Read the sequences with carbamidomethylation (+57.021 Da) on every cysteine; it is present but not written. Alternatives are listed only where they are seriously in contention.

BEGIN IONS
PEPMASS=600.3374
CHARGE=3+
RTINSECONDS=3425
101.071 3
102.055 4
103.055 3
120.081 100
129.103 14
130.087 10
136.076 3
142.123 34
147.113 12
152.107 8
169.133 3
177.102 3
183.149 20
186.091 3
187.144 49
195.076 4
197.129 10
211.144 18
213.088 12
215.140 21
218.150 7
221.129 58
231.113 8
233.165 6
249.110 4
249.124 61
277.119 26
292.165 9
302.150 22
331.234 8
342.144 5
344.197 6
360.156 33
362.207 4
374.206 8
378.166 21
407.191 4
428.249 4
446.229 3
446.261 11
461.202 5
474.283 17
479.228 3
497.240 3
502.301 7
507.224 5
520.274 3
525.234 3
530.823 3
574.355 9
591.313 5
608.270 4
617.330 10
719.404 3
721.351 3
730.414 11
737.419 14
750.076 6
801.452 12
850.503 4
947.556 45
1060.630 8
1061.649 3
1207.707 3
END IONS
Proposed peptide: ITFETFLPIYKDLAK
Reliability: 99%
Elemental formula: C88H135N17O23; Calculated monoisotopic mass: 1797.9917 Da; Explained intensity: 80%; Bond coverage: 12 of 14; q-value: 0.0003
Matched peaks:
- 120.081: F immonium
- 249.124: internal-TF
- 221.129: internal-TF-CO
- 187.144: a2
- 947.556: y8
- 360.156: internal-TFE-H2O
- 277.119: internal-FE
- 215.140: b2
- 378.166: internal-TFE
- 183.149: internal-LP-CO
- 211.144: internal-LP
- 474.283: y8²⁺
- 737.419: y6
- 129.103: y1-H2O
- 147.113: y1
- 446.261: y4
- 730.414: internal-PIYKDL
- 617.330: internal-PIYKD
- 130.087: y1-NH3
- 197.129: b2-H2O
- 574.355: y5
- 292.165: internal-YK
- 331.234: y3
- 374.206: internal-PIY
- 231.113: internal-TF-H2O
- 218.150: y2
- 502.301: internal-PIYK
- 344.197: b3-H2O
- 428.249: y4-H2O
- 102.055: E immonium
- 362.207: b3
- 407.191: internal-YKD
- 850.503: y7
- 136.076: Y immonium
- 525.234: internal-FETF
- 1207.707: y10
- 721.351: b6-H2O
- 520.274: internal-IYKD
- 719.404: y12²⁺
- 530.823: y9²⁺

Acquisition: Taxon: Macrostomum lignano. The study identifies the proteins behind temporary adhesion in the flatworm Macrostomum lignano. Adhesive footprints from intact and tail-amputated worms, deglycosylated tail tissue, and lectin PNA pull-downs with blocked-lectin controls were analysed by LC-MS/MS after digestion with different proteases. The proteins had been digested by trypsin. The instrument in this experiment was Q Exactive; ions were fragmented by HCD.